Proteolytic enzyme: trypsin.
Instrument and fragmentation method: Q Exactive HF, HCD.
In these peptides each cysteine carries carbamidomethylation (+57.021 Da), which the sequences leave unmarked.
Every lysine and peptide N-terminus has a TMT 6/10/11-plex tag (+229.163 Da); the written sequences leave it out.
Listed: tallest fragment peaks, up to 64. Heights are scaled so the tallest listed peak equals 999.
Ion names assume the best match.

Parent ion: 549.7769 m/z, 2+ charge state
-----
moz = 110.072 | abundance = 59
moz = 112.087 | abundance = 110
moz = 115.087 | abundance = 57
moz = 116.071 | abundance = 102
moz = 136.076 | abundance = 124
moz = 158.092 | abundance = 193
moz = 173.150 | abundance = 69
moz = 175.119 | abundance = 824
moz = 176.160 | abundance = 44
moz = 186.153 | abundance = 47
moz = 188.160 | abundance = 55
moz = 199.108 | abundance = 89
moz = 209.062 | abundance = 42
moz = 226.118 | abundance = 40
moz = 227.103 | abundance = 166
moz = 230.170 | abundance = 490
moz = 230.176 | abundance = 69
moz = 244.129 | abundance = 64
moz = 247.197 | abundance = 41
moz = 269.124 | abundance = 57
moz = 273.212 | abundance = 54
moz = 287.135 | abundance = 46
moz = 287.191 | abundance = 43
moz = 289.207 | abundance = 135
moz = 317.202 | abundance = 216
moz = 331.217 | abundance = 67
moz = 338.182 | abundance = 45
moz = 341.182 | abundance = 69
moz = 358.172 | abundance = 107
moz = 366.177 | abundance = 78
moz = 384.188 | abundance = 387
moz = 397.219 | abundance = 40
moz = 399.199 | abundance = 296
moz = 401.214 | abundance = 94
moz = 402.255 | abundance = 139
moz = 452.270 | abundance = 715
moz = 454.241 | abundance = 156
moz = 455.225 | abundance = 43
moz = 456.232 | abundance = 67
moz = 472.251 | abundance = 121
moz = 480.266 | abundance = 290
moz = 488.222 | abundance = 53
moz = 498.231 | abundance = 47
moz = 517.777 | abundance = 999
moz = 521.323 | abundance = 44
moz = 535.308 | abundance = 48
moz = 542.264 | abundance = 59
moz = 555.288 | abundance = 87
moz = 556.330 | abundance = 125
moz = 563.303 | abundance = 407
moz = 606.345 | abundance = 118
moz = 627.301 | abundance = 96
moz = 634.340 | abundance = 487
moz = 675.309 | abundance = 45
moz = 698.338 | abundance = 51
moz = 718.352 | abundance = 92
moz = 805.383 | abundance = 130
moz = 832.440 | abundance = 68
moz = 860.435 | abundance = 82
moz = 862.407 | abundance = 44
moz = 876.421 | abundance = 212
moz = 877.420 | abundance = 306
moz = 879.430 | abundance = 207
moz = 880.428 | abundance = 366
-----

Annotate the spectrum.
mz,ion
175.12,y1
401.21,y3
472.25,y4
317.20,b1
480.27,b2
627.30,b3
698.34,b4
158.09,y1-NH3
287.14,y2-NH3
384.19,y3-NH3
454.24,y4-H2O
455.23,y4-NH3
555.29,y5-CH4SO
718.35,y6-CH4SO
563.30,b3-CH4SO
634.34,b4-CH4SO
860.44,b6-CH4SO
289.21,a1
452.27,a2
517.78,parent-CH4SO++
112.09,imm R-NH3
136.08,imm Y
230.17,intact tag

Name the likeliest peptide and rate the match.
1. SYM(+15.99)APER - fairly confident, 95%

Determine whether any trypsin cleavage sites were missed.
Zero.

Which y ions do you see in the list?
y1, y3 and y4.

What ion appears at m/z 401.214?
It is y3 at m/z 401.214: the last 3 residues (PER), charge 1+.